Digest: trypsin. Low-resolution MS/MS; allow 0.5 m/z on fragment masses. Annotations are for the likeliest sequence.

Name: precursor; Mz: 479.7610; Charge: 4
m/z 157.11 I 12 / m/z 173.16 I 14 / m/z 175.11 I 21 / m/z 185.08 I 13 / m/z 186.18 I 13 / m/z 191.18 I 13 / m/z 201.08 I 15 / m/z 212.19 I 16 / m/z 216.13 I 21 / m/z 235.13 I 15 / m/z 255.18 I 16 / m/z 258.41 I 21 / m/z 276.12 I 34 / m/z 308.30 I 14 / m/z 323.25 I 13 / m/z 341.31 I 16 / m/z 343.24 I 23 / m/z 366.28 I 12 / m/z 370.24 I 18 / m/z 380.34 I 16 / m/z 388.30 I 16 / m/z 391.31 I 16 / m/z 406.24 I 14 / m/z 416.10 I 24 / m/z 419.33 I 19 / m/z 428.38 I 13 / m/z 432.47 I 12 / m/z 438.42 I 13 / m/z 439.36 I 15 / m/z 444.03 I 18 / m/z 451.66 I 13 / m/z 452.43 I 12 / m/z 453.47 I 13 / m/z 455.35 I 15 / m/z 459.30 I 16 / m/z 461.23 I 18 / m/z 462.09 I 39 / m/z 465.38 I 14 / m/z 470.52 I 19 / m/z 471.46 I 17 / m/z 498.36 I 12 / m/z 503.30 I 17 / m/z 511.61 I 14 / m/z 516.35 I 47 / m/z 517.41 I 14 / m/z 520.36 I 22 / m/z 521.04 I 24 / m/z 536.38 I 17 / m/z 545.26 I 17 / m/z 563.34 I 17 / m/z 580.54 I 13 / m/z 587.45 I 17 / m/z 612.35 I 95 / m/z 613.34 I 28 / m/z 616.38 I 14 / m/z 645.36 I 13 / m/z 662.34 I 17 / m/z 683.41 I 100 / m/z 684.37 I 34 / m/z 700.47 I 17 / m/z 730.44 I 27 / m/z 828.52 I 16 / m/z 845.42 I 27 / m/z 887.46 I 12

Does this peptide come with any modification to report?
No, nothing to report.

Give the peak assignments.
* 216.13 = b2
* 308.30 = b6²⁺
* 419.33 = y4
* 439.36 = b8²⁺
* 498.36 = y5-H2O
* 516.35 = y5
* 517.41 = y5+i
* 520.36 = y10²⁺
* 587.45 = y6
* 683.41 = y7-NH3
* 684.37 = y7-NH3+i
* 700.47 = y7
* 828.52 = y8

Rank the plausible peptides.
SKPSSQFDPNKLAPSGKK
Certainty: firm, 99%
Other possibilities: nothing close

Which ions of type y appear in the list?
y4, y5, y6, y7, y8 and y10.